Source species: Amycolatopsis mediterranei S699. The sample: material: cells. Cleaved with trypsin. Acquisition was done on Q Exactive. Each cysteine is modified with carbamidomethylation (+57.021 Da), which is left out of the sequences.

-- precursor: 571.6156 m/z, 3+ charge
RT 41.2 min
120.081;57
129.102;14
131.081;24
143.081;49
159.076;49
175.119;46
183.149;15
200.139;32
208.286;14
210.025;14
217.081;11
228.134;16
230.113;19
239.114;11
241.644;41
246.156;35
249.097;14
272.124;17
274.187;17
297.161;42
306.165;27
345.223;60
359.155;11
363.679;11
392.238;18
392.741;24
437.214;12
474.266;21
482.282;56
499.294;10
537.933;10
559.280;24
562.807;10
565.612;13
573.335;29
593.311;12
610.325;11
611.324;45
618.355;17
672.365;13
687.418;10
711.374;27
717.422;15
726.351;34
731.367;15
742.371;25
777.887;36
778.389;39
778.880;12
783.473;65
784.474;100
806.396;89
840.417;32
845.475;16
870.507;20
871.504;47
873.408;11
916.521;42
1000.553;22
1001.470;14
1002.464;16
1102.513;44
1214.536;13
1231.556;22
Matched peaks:
| m/z | ion |
|---|---|
| 175.119 | y1 |
| 246.156 | y2 |
| 345.223 | y3 |
| 482.282 | y4 |
| 241.644 | y4(2+) |
| 611.324 | y5 |
| 306.165 | y5(2+) |
| 726.351 | y6 |
| 363.679 | y6(2+) |
| 437.214 | y7(2+) |
| 1002.464 | y8 |
| 1214.536 | y10 |
| 742.371 | y12(2+) |
| 777.887 | y13(2+) |
| 806.396 | y14(2+) |
| 537.933 | y14(3+) |
| 159.076 | b2 |
| 230.113 | b3 |
| 499.294 | b5 |
| 711.374 | b7 |
| 840.417 | b8 |
| 1102.513 | b10 |
| 1231.556 | b11 |
| 593.311 | y5-H2O |
| 297.161 | y5-H2O(2+) |
| 131.081 | a2 |
| 565.612 | precursor-H2O(3+) |
| 120.081 | imm. F |
| 778.389 | y13(2+) iso1 |
Potential peptides:
#1 TGAIRPDEFDEHVAR: near certain
Calculated monoisotopic mass: 1711.8278 Da
Error: -1.6 ppm
Protein match: Aminotransferase class V (RAM_32530, A0A9R0UBF3)
Position in protein: 40-54
Protein's organism: Amycolatopsis mediterranei